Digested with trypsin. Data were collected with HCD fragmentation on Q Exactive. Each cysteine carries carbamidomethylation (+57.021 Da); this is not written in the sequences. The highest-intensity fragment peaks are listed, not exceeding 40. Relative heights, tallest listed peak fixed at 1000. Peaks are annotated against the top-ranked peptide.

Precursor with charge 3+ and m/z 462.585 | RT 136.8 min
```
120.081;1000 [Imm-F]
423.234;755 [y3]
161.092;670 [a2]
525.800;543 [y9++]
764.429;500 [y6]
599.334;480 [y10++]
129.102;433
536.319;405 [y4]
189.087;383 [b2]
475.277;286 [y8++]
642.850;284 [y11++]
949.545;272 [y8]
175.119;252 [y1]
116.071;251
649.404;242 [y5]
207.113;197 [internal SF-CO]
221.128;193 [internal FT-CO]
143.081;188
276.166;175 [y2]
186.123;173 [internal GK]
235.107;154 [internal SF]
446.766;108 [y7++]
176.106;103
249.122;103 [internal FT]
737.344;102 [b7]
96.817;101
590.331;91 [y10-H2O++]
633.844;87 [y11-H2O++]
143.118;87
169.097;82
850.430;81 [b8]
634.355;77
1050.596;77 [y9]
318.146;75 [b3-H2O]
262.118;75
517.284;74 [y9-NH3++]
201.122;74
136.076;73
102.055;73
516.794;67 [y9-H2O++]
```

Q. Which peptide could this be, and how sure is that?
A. TSFTGKDLLFTR (confidence 0.99)

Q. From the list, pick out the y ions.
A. y1, y2, y3, y4, y5, y6, y7, y8, y9, y10 and y11.